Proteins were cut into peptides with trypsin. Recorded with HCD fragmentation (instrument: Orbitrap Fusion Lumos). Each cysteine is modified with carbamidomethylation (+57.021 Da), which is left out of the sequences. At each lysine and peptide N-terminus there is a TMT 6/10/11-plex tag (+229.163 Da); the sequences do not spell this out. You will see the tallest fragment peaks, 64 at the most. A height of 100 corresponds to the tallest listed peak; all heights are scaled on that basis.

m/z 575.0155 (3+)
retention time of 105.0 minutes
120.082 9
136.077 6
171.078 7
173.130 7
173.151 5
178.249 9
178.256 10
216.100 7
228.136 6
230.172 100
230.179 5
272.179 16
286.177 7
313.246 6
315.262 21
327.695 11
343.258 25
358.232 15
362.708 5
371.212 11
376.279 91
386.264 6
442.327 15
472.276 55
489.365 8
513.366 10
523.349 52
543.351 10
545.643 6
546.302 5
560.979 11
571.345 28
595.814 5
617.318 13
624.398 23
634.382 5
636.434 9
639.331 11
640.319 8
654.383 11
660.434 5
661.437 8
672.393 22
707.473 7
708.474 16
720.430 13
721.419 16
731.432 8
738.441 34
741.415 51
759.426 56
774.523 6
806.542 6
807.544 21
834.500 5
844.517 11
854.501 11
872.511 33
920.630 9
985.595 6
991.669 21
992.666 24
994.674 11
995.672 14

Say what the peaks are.
  376.279 y1
  523.349 y2
  624.398 y3
  738.441 y4
  358.232 b1
  472.276 b2
  571.345 b3
  672.393 b4
  759.426 b5
  872.511 b6
  985.595 b7
  720.430 y4-H2O
  721.419 y4-NH3
  834.500 y5-NH3
  654.383 b4-H2O
  741.415 b5-H2O
  854.501 b6-H2O
  543.351 a3
  731.432 a5
  844.517 a6
  216.100 int. NT
  228.136 int. LN
  120.082 Imm-F
  230.172 intact tag

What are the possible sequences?
QNVTSLLNTFK
ID confidence: 0.99
Also possible: none close

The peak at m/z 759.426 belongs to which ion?
The peak at m/z 759.426 is b5: the first 5 residues (QNVTS), charge 1+.